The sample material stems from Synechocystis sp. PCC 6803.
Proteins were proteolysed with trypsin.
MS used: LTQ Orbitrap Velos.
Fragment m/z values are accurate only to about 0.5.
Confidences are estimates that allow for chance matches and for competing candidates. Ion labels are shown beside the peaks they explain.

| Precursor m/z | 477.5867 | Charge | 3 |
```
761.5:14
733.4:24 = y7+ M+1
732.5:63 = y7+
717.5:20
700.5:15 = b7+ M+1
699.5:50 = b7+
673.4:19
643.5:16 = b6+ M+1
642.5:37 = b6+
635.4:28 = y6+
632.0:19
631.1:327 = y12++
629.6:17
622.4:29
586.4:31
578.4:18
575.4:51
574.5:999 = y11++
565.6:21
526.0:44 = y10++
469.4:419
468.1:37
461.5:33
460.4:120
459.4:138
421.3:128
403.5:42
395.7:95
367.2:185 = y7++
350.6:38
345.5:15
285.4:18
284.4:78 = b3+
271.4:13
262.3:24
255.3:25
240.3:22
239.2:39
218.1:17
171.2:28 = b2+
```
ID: GLLPNFGPGAM(+15.99)NVK
Confidence in the match: 0.95
Modified residues: oxidation on M11; Chemical formula: C64H103N17O18S; Calculated monoisotopic mass: 1429.7388 Da; Error: -0.3 ppm; Share of listed intensity explained: 56%; Cleavages seen: 6 of 13; Protein: NAD(P)H-quinone oxidoreductase chain 5 (ndhF, Q55429); Protein positions: 474-487; Taxon: Synechocystis sp.; Precursor neutral mass: 1429.738 Da; Termini: one end was not made by the enzyme